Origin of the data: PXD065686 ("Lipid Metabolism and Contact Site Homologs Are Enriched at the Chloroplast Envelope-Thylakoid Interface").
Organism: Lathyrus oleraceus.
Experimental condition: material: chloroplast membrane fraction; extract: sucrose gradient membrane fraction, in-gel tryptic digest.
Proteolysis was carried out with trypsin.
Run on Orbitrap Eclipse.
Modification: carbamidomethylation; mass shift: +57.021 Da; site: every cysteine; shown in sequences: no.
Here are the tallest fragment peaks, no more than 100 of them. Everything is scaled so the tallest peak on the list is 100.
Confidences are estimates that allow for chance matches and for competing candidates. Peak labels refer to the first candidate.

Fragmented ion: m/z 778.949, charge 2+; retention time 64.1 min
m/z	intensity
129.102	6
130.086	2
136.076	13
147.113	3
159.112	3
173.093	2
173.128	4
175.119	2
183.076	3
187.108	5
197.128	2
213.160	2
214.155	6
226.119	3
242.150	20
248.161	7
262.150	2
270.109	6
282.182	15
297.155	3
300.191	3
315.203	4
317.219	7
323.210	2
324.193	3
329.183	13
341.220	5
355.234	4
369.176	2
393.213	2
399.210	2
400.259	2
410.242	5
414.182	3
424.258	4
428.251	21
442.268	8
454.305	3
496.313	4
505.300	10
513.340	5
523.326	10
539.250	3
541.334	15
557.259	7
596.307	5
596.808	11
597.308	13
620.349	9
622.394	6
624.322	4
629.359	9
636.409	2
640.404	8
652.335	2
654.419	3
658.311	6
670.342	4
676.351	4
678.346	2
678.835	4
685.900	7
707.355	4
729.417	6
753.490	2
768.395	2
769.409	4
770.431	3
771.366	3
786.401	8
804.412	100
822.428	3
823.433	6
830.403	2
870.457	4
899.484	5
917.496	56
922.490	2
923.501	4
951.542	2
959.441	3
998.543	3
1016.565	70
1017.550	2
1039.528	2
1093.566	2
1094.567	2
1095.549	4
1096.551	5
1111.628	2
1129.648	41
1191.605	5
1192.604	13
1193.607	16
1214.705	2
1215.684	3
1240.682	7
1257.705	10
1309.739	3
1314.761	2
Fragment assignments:
m/z 147.113: y1 +K
m/z 248.161: y2 +T
m/z 505.300: y4 +KE
m/z 707.355: y6 +SD
m/z 804.412: y7 +P
m/z 917.496: y8 +L
m/z 1016.565: y9 +V
m/z 1129.648: y10 +I
m/z 1257.705: y11 +Q
m/z 629.359: y11^2
m/z 685.900: y12^2 +I
m/z 729.417: y13^2 +S
m/z 187.108: b2 +VS
m/z 300.191: b3 +I
m/z 428.251: b4 +Q
m/z 541.334: b5 +I
m/z 640.404: b6 +V
m/z 753.490: b7 +L
m/z 1309.739: b12
m/z 129.102: y1-H2O
m/z 130.086: y1-NH3
m/z 786.401: y7-H2O
m/z 899.484: y8-H2O
m/z 998.543: y9-H2O
m/z 1111.628: y10-H2O
m/z 1240.682: y11-NH3
m/z 620.349: y11-H2O^2
m/z 282.182: b3-H2O
m/z 410.242: b4-H2O
m/z 523.326: b5-H2O
m/z 622.394: b6-H2O
m/z 159.112: a2
m/z 400.259: a4
m/z 513.340: a5
m/z 770.431: precursor-NH3^2
m/z 213.160: internal IV
m/z 214.155: internal IQ-CO
m/z 242.150: internal IQ
m/z 329.183: internal SIQ
m/z 341.220: internal QIV
m/z 355.234: internal IQI
m/z 442.268: internal SIQI
m/z 454.305: internal IQIV
m/z 557.259: internal PSDKE
Plausible peptides:
1) VSIQIVLPSDKETK	99%
Mods: none; Elemental formula: C69H121N17O23; Calculated monoisotopic mass: 1555.8821 Da; Explained intensity: 70%; Bond coverage: 11 of 13; Protein match: SOUL heme-binding family protein (KIW84_010657, A0A9D5BA31); Taxon: Pisum sativum; Measured neutral mass: 1555.883 Da